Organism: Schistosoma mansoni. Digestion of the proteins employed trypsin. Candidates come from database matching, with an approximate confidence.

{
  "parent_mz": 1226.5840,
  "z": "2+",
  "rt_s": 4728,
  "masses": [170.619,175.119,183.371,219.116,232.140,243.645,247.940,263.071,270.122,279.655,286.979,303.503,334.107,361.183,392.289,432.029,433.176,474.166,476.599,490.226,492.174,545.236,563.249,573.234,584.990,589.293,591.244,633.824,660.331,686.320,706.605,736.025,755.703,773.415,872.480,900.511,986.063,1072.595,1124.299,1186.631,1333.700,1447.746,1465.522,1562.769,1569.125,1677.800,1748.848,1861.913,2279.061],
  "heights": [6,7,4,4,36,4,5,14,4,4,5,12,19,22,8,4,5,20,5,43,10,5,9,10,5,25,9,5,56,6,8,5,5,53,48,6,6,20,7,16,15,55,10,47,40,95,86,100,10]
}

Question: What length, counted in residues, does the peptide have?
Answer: It has 23 residues.

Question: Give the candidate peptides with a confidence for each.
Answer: SAADM[Oxidation]VLADDNFNSIVLAVEEGR (0.99)

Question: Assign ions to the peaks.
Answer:
- 1861.913: y17
- 1677.800: y15
- 1748.848: y16
- 660.331: y6
- 1447.746: y13
- 773.415: y7
- 872.480: y8
- 1562.769: y14
- 490.226: y4
- 232.140: y2
- 589.293: y5
- 361.183: y3
- 474.166: b5-H2O
- 1072.595: y10
- 334.107: internal ADM[Oxidation]
- 1186.631: y11
- 1333.700: y12
- 263.071: internal DM[Oxidation]
- 492.174: b5
- 573.234: b6-H2O
- 563.249: a6
- 591.244: b6
- 175.119: y1
- 686.320: b7-H2O
- 433.176: internal ADM[Oxidation]V

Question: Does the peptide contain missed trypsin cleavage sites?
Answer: Zero missed sites.

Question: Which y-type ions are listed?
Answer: y1, y2, y3, y4, y5, y6, y7, y8, y10, y11, y12, y13, y14, y15, y16 and y17.

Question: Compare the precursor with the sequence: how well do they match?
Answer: The theoretical m/z is 1226.5867, which gives an error of -2.2 ppm.

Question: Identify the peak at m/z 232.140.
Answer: The ion y2 accounts for m/z 232.140: the last 2 residues (GR), charge 1+.